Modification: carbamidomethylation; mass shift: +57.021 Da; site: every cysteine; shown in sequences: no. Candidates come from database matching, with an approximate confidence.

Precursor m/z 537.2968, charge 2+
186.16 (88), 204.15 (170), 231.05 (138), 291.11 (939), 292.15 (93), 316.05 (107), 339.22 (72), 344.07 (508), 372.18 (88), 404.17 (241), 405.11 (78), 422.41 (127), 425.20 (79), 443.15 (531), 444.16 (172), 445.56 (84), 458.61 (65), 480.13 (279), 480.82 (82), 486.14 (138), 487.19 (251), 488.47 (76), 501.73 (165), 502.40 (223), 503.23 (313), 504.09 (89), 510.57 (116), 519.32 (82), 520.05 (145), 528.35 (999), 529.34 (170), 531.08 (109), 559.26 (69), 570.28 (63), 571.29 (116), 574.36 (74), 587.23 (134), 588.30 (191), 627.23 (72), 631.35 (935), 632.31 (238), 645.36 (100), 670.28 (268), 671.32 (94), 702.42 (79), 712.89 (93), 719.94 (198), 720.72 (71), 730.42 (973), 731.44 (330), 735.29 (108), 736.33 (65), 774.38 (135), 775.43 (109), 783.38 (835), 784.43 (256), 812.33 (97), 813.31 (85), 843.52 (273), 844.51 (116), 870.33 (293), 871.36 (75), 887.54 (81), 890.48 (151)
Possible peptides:
* DDIVQVISGK (high)
Modified residues: none
Theoretical neutral mass: 1072.5764 Da
Mass error: +2.4 ppm
From protein: Large ribosomal subunit protein uL24 (rplX, A0A0U3FSJ0)
Residues: 10-19
Order not fixed by the main ion series: G9-K10
Interpreted peaks: 204.15 y2, 291.11 y3, 404.17 y4, 503.23 y5, 631.35 y6, 730.42 y7, 843.52 y8, 422.41 y8++, 231.05 b2, 344.07 b3, 443.15 b4, 571.29 b5, 670.28 b6, 783.38 b7, 870.33 b8, 186.16 y2-H2O, 425.20 b4-H2O, 316.05 a3, 528.35 p-H2O++, 405.11 y4 13C, 444.16 b4 13C, 504.09 y5 13C, 632.31 y6 13C, 671.32 b6 13C, 731.44 y7 13C, 784.43 b7 13C, 844.51 y8 13C, 871.36 b8 13C

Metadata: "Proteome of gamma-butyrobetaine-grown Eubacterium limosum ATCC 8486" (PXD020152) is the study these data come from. Biological source: Eubacterium limosum. Recorded for this sample: strain: ATCC 8486; genome: CP019962.1; material: cells; treatment: gamma-butyrobetaine as growth substrate; dose: 50 mM; medium: defined anaerobic low salt medium. Cleaved with trypsin. Mass spectrometer: Orbitrap Fusion. Fragment masses are of low resolution, good to about 0.5 m/z.